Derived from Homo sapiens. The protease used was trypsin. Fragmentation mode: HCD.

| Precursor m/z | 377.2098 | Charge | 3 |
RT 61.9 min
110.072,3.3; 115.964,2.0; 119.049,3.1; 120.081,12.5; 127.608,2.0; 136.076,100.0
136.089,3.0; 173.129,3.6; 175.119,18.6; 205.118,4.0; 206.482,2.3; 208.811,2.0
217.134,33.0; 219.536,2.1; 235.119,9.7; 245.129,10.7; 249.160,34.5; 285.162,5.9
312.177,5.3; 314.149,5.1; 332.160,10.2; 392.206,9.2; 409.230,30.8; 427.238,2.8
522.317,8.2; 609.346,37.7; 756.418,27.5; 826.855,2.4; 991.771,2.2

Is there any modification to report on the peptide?
No modification to report.

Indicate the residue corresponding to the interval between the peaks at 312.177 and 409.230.
Taking the difference yields 97.053, in agreement with proline (P), residue mass 97.053.

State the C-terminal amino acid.
R, that is, arginine.

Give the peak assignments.
imm H = 110.072 | imm F = 120.081 | imm Y = 136.076 | y1 = 175.119 | y3++ = 205.118 | internal PF-CO = 217.134 | internal PH = 235.119 | internal PF = 245.129 | a2 = 249.160 | y7+++ = 285.162 | y2 = 312.177 | internal PFS-H2O = 314.149 | internal PFS = 332.160 | y3-NH3 = 392.206 | y3 = 409.230 | y7++ = 427.238 | y4 = 522.317 | y5 = 609.346 | y6 = 756.418

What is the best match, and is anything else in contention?
YLPFSLPHR, 99%